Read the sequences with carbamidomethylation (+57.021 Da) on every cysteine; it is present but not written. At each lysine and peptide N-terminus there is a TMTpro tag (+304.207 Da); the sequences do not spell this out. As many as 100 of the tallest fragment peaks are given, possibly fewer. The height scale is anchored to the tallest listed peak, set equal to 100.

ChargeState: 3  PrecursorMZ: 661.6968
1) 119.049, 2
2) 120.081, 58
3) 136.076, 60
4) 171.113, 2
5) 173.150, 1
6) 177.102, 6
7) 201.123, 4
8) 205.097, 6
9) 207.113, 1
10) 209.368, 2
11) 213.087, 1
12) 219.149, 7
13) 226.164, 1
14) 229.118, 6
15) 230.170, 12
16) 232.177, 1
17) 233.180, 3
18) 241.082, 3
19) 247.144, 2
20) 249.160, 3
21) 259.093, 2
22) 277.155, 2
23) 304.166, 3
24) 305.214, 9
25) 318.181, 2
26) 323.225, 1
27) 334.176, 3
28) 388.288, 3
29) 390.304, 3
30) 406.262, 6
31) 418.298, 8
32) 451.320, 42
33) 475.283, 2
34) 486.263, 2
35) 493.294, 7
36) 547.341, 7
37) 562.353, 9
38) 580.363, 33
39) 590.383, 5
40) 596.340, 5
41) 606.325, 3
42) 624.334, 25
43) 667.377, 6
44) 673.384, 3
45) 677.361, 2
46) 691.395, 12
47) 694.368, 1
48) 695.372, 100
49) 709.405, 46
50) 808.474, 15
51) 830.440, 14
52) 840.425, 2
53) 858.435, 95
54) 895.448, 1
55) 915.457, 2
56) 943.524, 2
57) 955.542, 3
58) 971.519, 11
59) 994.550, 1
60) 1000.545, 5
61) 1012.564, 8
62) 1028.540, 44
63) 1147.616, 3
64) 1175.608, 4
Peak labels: 451.320 -> y1; 226.164 -> y1++; 580.363 -> y2; 709.405 -> y3; 808.474 -> y4; 955.542 -> y5; 1012.564 -> y6; 406.262 -> b1; 493.294 -> b2; 624.334 -> b3; 695.372 -> b4; 858.435 -> b5; 971.519 -> b6; 1028.540 -> b7; 1175.608 -> b8; 562.353 -> y2-H2O; 691.395 -> y3-H2O; 994.550 -> y6-H2O; 475.283 -> b2-H2O; 606.325 -> b3-H2O; 677.361 -> b4-H2O; 840.425 -> b5-H2O; 596.340 -> a3; 667.377 -> a4; 830.440 -> a5; 943.524 -> a6; 1000.545 -> a7; 1147.616 -> a8; 171.113 -> internal-IG; 177.102 -> internal-GF-CO; 201.123 -> internal-VE-CO; 205.097 -> internal-GF; 219.149 -> internal-FV-CO; 229.118 -> internal-VE; 241.082 -> internal-EE-H2O; 247.144 -> internal-FV; 249.160 -> internal-YI-CO; 259.093 -> internal-EE; 277.155 -> internal-YI; 304.166 -> internal-GFV; 318.181 -> internal-IGF; 334.176 -> internal-YIG; 120.081 -> immonium F; 136.076 -> immonium Y; 305.214 -> cleaved tag
Candidates: {"TSMAYIGFVEEK": "almost certain, 99%"}
Mods: only the fixed ones; Protein match: PDZ and LIM domain protein 5-like (LOC103062788, A0A9F2WB60)

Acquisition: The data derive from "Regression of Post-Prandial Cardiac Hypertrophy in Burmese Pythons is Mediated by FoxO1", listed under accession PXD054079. Derived from Python bivittatus. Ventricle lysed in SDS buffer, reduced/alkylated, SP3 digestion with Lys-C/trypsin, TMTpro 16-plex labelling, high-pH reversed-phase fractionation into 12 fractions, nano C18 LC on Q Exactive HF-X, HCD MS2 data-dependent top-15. Sample conditions: material: heart ventricle tissue; mixed: pooled feeding timepoints (TMT multiplex). The protease here was trypsin. Spectrometer: Q Exactive HF-X. The software merged each recognised isotope cluster into one peak at charge 1.